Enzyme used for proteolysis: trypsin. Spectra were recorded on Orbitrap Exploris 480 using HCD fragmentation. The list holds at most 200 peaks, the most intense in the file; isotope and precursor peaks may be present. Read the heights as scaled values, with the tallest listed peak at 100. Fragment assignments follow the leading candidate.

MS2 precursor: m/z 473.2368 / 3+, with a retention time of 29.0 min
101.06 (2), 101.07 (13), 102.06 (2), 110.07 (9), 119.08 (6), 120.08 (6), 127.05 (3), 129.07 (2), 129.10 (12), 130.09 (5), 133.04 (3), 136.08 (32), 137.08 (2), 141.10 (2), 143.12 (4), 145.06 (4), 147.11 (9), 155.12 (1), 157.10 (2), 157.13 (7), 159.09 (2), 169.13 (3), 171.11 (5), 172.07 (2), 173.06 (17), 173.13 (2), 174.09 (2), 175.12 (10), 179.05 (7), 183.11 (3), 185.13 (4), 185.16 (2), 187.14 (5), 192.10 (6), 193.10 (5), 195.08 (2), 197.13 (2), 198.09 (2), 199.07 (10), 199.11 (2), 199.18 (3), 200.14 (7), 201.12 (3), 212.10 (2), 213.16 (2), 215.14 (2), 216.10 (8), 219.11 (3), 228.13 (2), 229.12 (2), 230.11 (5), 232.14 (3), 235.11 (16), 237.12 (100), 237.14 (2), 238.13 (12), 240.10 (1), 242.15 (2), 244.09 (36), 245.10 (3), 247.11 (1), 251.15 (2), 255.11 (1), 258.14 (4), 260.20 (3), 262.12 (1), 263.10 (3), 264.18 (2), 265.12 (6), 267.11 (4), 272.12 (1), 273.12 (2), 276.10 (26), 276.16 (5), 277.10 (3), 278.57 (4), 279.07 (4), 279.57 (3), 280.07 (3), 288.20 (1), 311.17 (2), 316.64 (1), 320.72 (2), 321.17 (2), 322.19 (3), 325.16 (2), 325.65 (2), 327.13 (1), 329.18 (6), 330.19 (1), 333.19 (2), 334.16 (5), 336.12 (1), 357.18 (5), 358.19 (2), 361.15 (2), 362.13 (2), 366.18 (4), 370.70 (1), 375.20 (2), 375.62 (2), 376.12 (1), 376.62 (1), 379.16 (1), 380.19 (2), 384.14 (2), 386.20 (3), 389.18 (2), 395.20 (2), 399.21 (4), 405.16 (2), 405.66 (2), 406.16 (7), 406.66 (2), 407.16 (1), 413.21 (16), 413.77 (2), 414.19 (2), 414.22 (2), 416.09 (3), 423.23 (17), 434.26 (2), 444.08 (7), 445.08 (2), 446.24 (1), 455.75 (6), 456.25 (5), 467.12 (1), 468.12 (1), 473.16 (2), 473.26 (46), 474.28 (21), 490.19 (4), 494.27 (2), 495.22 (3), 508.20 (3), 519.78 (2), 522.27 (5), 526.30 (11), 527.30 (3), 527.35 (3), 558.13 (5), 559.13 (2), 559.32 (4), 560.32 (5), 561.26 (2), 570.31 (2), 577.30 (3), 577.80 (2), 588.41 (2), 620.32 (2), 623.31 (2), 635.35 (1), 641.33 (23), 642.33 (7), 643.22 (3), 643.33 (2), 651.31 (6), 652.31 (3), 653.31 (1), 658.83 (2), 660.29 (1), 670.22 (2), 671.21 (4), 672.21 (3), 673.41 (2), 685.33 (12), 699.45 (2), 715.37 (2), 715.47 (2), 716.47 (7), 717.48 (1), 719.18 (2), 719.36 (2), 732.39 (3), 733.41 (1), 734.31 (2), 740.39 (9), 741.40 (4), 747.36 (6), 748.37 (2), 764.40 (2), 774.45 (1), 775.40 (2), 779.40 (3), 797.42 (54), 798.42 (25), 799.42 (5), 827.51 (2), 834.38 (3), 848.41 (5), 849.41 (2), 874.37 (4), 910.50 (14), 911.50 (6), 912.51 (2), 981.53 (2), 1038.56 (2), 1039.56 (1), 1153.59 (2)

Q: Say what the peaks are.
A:
- 147.11: y_1
- 276.16: y_2
- 413.21: y_3
- 526.30: y_4
- 641.33: y_5
- 321.17: y_5++
- 740.39: y_6
- 370.70: y_6++
- 797.42: y_7
- 399.21: y_7++
- 910.50: y_8
- 455.75: y_8++
- 981.53: y_9
- 1038.56: y_10
- 519.78: y_10++
- 1153.59: y_11
- 577.30: y_11++
- 658.83: y_12++
- 265.12: b_2
- 508.20: b_5
- 129.10: y_1-H2O
- 130.09: y_1-NH3
- 258.14: y_2-H2O
- 395.20: y_3-H2O
- 623.31: y_5-H2O
- 779.40: y_7-H2O
- 247.11: b_2-H2O
- 362.13: b_3-H2O
- 490.19: b_5-H2O
- 237.12: a_2
- 101.07: internal GA-CO
- 129.07: internal GA
- 143.12: internal LG-CO
- 145.06: internal N(+0.98)G-CO
- 157.10: internal GV
- 157.13: internal AL-CO
- 171.11: internal LG
- 173.06: internal N(+0.98)G
- 185.13: internal AL
- 201.12: internal DI-CO
- 229.12: internal DI
- 242.15: internal GAL
- 244.09: internal N(+0.98)GA
- 251.15: internal IH
- 267.11: internal HE
- 272.12: internal GVD
- 336.12: internal YN(+0.98)G
- 357.18: internal N(+0.98)GAL
- 366.18: internal DIH
- 380.19: internal IHE
- 407.16: internal YN(+0.98)GA
- 495.22: internal DIHE
- 102.06: immonium E
- 110.07: immonium H
- 136.08: immonium Y
- 137.08: immonium Y 13C
- 238.13: a_2 13C
- 245.10: internal N(+0.98)GA 13C
- 414.22: y_3 13C
- 527.30: y_4 13C
- 577.80: y_11++ 13C
- 642.33: y_5 13C
- 643.33: y_5 13C2
- 741.40: y_6 13C
- 798.42: y_7 13C
- 799.42: y_7 13C2
- 911.50: y_8 13C
- 912.51: y_8 13C2
- 1039.56: y_10 13C

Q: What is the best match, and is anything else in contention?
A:
* TYN(+0.98)GALGVDIHEK 99%

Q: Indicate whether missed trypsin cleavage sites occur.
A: Zero missed sites.

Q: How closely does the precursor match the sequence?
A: Calculated m/z 473.2368 implies an error of 0.0 ppm.